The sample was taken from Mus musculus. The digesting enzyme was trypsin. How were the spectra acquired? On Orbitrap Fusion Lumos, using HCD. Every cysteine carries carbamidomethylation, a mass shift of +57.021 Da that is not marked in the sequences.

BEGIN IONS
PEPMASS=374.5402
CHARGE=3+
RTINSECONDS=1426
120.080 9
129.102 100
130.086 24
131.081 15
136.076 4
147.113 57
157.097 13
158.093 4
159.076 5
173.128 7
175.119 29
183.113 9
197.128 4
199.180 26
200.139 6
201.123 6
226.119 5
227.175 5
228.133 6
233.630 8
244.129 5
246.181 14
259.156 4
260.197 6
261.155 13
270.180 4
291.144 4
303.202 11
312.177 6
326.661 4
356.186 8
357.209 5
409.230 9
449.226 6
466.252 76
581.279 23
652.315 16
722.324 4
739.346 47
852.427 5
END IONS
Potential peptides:
  GVLLSADGPHR [99%]
Monoisotopic mass: 1120.5989 Da; Mass error: -0.1 ppm; Explained intensity: 70%; Taxon: Mus musculus
Fragment annotation: a2 at 129.10, internal-SA-CO at 131.08, b2 at 157.10, y1-NH3 at 158.09, internal-SA at 159.08, internal-LS-CO at 173.13, y1 at 175.12, internal-LS-H2O at 183.11, internal-LL-CO at 199.18, internal-LS at 201.12, internal-LL at 227.18, y4^2+ at 233.63, b3 at 270.18, y5^2+ at 291.14, y2 at 312.18, y6^2+ at 326.66, y3 at 409.23, y4-NH3 at 449.23, y4 at 466.25, y5 at 581.28, y6 at 652.32, y7-NH3 at 722.32, y7 at 739.35, y8 at 852.43